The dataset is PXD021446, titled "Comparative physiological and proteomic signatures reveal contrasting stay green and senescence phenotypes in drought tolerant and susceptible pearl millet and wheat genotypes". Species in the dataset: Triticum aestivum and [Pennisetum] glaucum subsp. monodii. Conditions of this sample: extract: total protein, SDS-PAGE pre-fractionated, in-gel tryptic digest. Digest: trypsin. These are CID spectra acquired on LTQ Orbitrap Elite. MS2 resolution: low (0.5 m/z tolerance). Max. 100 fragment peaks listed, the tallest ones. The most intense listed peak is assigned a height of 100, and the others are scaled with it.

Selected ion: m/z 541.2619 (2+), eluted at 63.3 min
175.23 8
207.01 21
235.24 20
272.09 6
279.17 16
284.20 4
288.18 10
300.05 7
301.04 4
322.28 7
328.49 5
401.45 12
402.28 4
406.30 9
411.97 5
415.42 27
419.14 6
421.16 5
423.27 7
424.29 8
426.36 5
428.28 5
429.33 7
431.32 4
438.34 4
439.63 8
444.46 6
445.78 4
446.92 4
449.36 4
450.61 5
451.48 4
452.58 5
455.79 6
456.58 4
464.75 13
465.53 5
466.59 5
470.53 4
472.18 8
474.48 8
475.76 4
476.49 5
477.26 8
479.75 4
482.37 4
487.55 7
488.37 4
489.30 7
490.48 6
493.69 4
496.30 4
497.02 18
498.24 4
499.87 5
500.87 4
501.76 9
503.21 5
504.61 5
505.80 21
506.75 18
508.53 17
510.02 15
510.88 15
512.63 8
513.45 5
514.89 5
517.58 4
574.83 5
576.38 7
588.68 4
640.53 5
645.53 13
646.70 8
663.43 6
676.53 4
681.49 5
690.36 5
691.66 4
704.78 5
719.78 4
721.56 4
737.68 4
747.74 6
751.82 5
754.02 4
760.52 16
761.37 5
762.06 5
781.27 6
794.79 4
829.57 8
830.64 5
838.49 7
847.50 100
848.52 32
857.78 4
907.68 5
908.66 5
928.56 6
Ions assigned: 847.50 is y7 | 848.52 is y7 isotope | 415.42 is y7-H2O^2+ | 505.80 is y8^2+ | 235.24 is b2 | 497.02 is y8-H2O^2+ | 760.52 is y6 | 645.53 is y5 | 401.45 is y3 | 288.18 is y2 | 424.29 is y7^2+ | 829.57 is y7-H2O | 175.23 is y1 | 322.28 is b3 | 663.43 is b6-H2O | 761.37 is y6 isotope | 830.64 is y7-H2O isotope | 402.28 is y3 isotope
Putative peptide: AYSDDEIIR - 0.99
Modified residues: none
Theoretical neutral mass: 1080.5088 Da
Backbone bonds with an ion: 7 of 8
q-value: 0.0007
Observed mass: 1080.509 Da